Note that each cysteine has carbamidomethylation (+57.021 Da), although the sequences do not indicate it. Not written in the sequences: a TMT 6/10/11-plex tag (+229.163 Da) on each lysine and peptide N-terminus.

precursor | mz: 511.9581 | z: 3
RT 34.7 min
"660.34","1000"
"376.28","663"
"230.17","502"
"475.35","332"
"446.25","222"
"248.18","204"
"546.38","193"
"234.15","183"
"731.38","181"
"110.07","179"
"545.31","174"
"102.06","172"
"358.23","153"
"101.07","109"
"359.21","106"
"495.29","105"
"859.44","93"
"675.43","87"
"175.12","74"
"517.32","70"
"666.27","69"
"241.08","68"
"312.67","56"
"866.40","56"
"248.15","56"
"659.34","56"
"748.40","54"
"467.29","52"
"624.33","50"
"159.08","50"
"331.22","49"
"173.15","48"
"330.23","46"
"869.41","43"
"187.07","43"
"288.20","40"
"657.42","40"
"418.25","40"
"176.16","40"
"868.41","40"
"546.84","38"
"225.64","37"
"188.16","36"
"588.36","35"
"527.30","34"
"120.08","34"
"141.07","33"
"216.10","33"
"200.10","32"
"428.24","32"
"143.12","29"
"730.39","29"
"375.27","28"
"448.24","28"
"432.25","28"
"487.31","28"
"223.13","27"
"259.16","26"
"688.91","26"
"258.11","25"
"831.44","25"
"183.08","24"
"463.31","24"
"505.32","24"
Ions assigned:
ion	m/z
imm(Q)	101.07
imm(E)	102.06
internal-DA-CO	159.08
internal-DA	187.07
internal-AQ	200.10
whole tag	230.17
internal-QE	258.11
a1	331.22
b1	359.21
y1	376.28
a2	418.25
b2-H2O	428.24
b2	446.25
y2	475.35
a3	517.32
b3-H2O	527.30
b3	545.31
y3	546.38
y4-H2O	657.42
b4	660.34
y4	675.43
b5	731.38
a6	831.44
b6	859.44
Suggested sequence: ESVDAQEAVK
Probability correct: 99%
Other candidates: none
Mods: only the fixed ones; Molecular formula: C60[13C]8H114N14[15N]2O23; Mass error: +4.7 ppm; Cleavages seen: 9 of 9; Protein: Xin actin-binding repeat-containing protein 2 (Xirp2, Q4U4S6); Position in protein: 2994-3003; Neutral mass: 1532.852 Da; Order not fixed by the main ion series: none

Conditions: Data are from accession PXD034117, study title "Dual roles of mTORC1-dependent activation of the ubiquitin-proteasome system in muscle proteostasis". Sample organism: Mus musculus. Peptides were produced with trypsin as the protease. For these measurements the instrument was Q Exactive HF.